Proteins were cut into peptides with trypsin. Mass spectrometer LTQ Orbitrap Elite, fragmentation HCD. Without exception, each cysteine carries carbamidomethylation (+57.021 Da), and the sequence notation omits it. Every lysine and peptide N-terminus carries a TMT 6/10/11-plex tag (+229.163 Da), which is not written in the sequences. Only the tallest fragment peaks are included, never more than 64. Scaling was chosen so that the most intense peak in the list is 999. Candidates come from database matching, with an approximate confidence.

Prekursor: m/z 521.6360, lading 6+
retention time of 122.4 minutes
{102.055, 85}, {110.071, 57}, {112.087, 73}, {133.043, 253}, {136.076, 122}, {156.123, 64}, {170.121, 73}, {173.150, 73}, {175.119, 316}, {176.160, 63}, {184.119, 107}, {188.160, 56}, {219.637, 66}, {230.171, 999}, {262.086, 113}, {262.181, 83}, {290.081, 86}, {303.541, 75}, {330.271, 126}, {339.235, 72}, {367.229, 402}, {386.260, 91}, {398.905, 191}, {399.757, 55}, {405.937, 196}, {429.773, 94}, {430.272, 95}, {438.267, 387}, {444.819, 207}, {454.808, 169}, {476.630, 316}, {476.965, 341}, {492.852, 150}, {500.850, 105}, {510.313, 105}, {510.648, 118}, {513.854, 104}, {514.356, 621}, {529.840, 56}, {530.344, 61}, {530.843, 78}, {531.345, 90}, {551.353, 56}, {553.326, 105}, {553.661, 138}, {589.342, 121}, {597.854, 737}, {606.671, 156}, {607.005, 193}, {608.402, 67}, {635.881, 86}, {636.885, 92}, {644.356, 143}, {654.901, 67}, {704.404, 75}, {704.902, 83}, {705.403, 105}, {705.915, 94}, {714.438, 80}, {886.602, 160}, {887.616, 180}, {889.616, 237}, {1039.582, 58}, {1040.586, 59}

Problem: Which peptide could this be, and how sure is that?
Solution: HALKNGDICETPDKPKGTAR [near certain, 99%]

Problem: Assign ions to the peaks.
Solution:
m/z 102.055: E immonium
m/z 110.071: H immonium
m/z 112.087: R-NH3 immonium
m/z 133.043: C(cam) immonium
m/z 175.119: y1
m/z 184.119: b1++
m/z 219.637: b2++
m/z 230.171: cleaved tag
m/z 262.086: CE-CO internal
m/z 290.081: CE internal
m/z 303.541: b4+++
m/z 339.235: a1
m/z 367.229: b1
m/z 398.905: b7+++
m/z 405.937: y7+++
m/z 429.773: y6++
m/z 430.272: y6++ isotope
m/z 438.267: b2
m/z 454.808: b4++
m/z 476.630: y9+++
m/z 476.965: y9+++ isotope
m/z 510.313: y10+++
m/z 510.648: y10+++ isotope
m/z 551.353: b3
m/z 553.326: y11+++
m/z 553.661: y11+++ isotope
m/z 589.342: b7-NH3++
m/z 597.854: b7++
m/z 606.671: y12+++
m/z 607.005: y12+++ isotope
m/z 608.402: y7++
m/z 644.356: KNGD internal
m/z 714.438: y9++

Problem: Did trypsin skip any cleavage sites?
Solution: Yes, 2: after K4 and K16.